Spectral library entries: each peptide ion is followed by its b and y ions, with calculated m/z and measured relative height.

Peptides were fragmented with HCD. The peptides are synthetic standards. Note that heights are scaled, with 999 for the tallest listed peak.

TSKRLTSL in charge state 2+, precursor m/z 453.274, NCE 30
402.751 | 999 y7^2
717.462 | 859 y6
219.134 | 759 y2
189.087 | 513 b2
132.102 | 461 y1
804.494 | 415 y7
589.367 | 411 y5
687.415 | 408 b6
359.235 | 407 y6^2
387.727 | 400 b7^2
586.367 | 383 b5
473.283 | 170 b4
774.447 | 170 b7
344.211 | 154 b6^2
293.687 | 55 b5^2
320.182 | 52 y3

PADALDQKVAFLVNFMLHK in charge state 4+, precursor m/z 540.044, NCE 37
284.172 | 999 y2
789.408 | 885 y6
355.161 | 810 b4
284.124 | 685 b3
583.272 | 522 b6
675.365 | 520 y5
528.296 | 497 y4
397.256 | 466 y3
468.245 | 458 b5
169.097 | 361 b2
505.269 | 294 b10^2
888.476 | 282 y7
711.331 | 247 b7
440.250 | 208 y11^3
839.426 | 187 b8
578.803 | 170 b11^2
147.113 | 144 y1
1156.600 | 138 b11
469.751 | 135 b9^2
1009.531 | 132 b10
938.494 | 113 b9
338.186 | 87 y5^2
1001.560 | 72 y8
395.207 | 69 y6^2
420.217 | 52 b8^2
635.346 | 49 b12^2
610.336 | 39 y10^2
444.742 | 34 y7^2

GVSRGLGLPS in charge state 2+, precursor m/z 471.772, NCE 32
203.103 | 999 y2
740.441 | 684 b8
627.357 | 207 b7
786.447 | 38 y8
400.230 | 24 b4
570.336 | 24 b6
316.187 | 9 y3
457.252 | 7 b5
157.097 | 6 b2

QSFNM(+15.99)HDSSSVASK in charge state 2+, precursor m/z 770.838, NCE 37
234.145 | 999 y2
305.182 | 689 y3
147.113 | 603 y1
780.373 | 355 y8
665.346 | 306 y7
917.432 | 303 y9
459.220 | 242 y9^2
216.098 | 90 b2
578.314 | 75 y6

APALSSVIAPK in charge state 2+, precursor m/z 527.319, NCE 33
491.800 | 999 y10^2
169.097 | 678 b2
701.419 | 642 y7
885.540 | 619 y9
244.166 | 495 y2
814.503 | 438 y8
240.134 | 373 b3
315.203 | 228 y3
147.113 | 160 y1
614.387 | 148 y6
353.218 | 102 b4
440.250 | 88 b5
428.287 | 75 y4
982.593 | 58 y10
739.435 | 40 b8
626.351 | 34 b7
351.213 | 30 y7^2
407.755 | 28 y8^2